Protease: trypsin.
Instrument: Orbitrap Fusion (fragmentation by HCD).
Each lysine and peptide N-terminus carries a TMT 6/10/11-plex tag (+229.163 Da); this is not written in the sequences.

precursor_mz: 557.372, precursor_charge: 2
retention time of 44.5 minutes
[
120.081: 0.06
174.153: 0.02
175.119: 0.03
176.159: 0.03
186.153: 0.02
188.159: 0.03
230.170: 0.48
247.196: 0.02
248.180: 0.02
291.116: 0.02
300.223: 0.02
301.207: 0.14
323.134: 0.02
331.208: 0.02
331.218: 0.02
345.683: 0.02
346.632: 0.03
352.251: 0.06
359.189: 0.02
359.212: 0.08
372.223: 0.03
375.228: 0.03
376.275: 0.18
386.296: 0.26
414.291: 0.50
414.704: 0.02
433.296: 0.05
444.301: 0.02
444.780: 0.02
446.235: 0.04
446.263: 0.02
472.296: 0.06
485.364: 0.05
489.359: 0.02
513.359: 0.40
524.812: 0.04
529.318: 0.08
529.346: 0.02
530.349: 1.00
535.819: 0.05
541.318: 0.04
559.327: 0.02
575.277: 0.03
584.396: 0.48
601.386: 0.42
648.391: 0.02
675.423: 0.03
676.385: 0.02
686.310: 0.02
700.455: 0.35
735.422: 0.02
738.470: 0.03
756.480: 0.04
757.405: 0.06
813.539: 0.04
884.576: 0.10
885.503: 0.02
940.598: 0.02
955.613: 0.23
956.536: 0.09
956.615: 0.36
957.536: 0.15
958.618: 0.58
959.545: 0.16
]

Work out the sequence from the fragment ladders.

The neutral mass is 1112.729 Da for the 2+ precursor at m/z 557.372.

y ladder, read from the C-terminal end, beginning with water plus a proton (19.018):
y1 376.275: +357.257 = K(+229.16)
y2 433.296: +57.021 = G
y3 530.349: +97.053 = P
y4 601.386: +71.037 = A
y5 700.455: +99.069 = V
y6 813.539: +113.084 = L/I
MH+ - last y ion: 300.20 = A with the terminal +229.16

Reading from the N-terminal end, the b series starts at a proton (1.007):
b1 301.207: +300.200 = A with the terminal +229.16
b2 414.291: +113.084 = L/I
b3 513.359: +99.068 = V
b4 584.396: +71.037 = A
b6 738.470: +154.074 = perhaps G + P (order unknown)
From the final b ion to the whole peptide (MH+ minus water): 357.26 = K(+229.16)

The peptide in the match is ALVAPGK, at 1112.732 Da by calculation. Telling L from I takes more than these masses.

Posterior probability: 99%
Interpreted peaks: 230.170: intact tag; 301.207: b1; 376.275: y1; 386.296: a2; 414.291: b2; 433.296: y2; 485.364: a3; 513.359: b3; 530.349: y3; 584.396: b4; 601.386: y4; 700.455: y5; 738.470: b6; 813.539: y6